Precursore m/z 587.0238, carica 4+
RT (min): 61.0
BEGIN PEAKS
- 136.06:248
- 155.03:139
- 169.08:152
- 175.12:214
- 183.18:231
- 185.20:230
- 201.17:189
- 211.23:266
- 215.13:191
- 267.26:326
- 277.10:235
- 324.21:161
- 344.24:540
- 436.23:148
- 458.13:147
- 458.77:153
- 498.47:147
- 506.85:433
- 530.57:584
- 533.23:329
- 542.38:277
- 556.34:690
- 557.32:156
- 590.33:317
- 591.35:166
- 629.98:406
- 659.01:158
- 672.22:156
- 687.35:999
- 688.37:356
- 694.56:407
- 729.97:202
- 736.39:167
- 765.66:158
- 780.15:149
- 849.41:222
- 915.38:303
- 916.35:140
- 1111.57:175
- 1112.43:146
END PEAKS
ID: YHSEHGGFPVFEAAEPGPGFGR (prob. 99%)
Modifications: none | Theoretical neutral mass: 2344.0661 Da | Error: -0.0 ppm | Share of listed intensity explained: 64% | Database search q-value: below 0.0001 | Protein: Acyl-coenzyme A thioesterase THEM4 (MSMEG_0760, A0QQH8) | Residues: 16-37 | Organism: Mycolicibacterium smegmatis
Peak assignments: 136.06: Imm-Y | 175.12: y1 | 215.13: y2-NH3 | 267.26: y5++ | 344.24: y7++ | 436.23: y4 | 458.13: b8++ | 506.85: b9++ | 533.23: y5 | 556.34: b10++ | 590.33: y6 | 629.98: b11++ | 687.35: y7 | 688.37: y7 13C | 694.56: b12++ | 729.97: b13++ | 765.66: b14++ | 915.38: b8 | 916.35: b8 13C | 1111.57: b10 | 1112.43: b10 13C

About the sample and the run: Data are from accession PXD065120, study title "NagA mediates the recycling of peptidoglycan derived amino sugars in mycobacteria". Species of origin: Mycolicibacterium smegmatis. Sample conditions: material: whole cells; medium: Middlebrook 7H9; time: mid-exponential phase (OD600 0.8); genotype: nagA deletion mutant. Proteolysis was carried out with trypsin. Data were collected on Orbitrap Fusion. MS2 resolution: low (0.5 m/z tolerance).